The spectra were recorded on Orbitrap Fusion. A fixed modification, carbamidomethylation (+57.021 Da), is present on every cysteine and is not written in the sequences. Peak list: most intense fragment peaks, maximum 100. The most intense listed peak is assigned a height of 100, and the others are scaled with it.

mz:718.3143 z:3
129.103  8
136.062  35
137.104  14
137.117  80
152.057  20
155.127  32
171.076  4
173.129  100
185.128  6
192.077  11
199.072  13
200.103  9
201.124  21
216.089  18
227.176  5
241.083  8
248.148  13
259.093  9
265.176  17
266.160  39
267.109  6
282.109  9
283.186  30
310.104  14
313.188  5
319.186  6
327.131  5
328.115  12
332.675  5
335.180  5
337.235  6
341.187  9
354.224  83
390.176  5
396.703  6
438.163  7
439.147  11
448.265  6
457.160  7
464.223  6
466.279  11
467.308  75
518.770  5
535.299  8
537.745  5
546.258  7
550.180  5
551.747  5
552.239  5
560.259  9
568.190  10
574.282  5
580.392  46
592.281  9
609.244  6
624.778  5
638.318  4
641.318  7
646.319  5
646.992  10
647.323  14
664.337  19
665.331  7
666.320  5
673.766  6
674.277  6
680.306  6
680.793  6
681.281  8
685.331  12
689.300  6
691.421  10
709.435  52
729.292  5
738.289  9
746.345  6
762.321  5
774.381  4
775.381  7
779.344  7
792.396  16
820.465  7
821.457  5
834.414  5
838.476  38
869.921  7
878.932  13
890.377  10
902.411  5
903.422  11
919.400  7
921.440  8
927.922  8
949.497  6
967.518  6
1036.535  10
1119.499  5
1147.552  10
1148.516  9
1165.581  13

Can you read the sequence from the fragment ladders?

The 3+ precursor at m/z 718.3143 corresponds to a neutral mass of 2151.921 Da.

From the C-terminus, the y series, with water plus one proton (19.018) as its origin:
y1 155.127: +136.109 = K(+8.01)
y2 283.186: +128.059 = Q
y3 354.224: +71.038 = A
y4 467.308: +113.084 = L/I
y5 580.392: +113.084 = L/I
y6 709.435: +129.043 = E
y7 838.476: +129.041 = E
y8 967.518: +129.042 = E
Intact peptide (MH+) less the final y ion: 1185.41 = residues left unassigned

b ions, from the N-terminus, starting at a proton (1.007):
b2 201.124: +200.117 = a gap (could be L/I + S, or T + V, in either order)
b3 337.235: +136.111 = K(+8.01)
b4 466.279: +129.044 = E
b 762.321: +296.042 = residues left unassigned
b 890.377: +128.056 = Q

Between the cleavages of b 890.377 and y 967.518, by the precursor mass: 296.04 = residues left unassigned

That gives [200.117 Da]K[Label:13C(6)15N(2)]E[296.042 Da]Q[296.04 Da]EEELLAQK[Label:13C(6)15N(2)]; these steps do not settle the rest. L = Leu or Ile.

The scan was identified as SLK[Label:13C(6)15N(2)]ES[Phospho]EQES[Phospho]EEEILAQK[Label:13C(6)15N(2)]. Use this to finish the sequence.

- SL: calculated 200.116, observed 200.117
- S[Phospho]E: calculated 296.041, observed 296.042
- ES[Phospho]: calculated 296.041, observed 296.04
Total: 2151.920 Da calculated, 2151.921 Da from the precursor.

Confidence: 0.99
Fragment annotation: a2+ at 173.129, y3+ at 354.224, y1-H2O+ at 137.117, y4+ at 467.308, y6+ at 709.435, y5+ at 580.392, y2-NH3+ at 266.160, y7+ at 838.476, y1+ at 155.127, y2+ at 283.186, b2+ at 201.124, b6-H3PO4+ at 664.337, y2-H2O+ at 265.176, b7-H3PO4+ at 792.396, y11-H3PO4++ at 647.323, y10-H3PO4+ at 1165.581, b4+ at 466.279, y9-H3PO4+ at 1036.535, b7+ at 890.377, y6-H2O+ at 691.421, EE internal at 259.093, AQ internal at 200.103, b12-H3PO4++ at 738.289, EE-H2O internal at 241.083, y15-H3PO4++ at 927.922, b8-H3PO4+ at 921.440, b5-H3PO4+ at 535.299, b6-H3PO4+ iso1 at 665.331, y7-H2O+ at 820.465, b11-H3PO4++ iso1 at 674.277, y16+++ at 689.300, b7-H3PO4++ at 396.703, y8+ at 967.518, LA internal at 185.128, b11-H3PO4++ at 673.766, b4-H2O+ at 448.265, b3+ at 337.235, b10-H3PO4++ at 609.244, IL internal at 227.176, y7-NH3+ at 821.457, b6+ at 762.321, b6-H3PO4++ at 332.675, LAQ internal at 313.188, y9-H3PO4++ at 518.770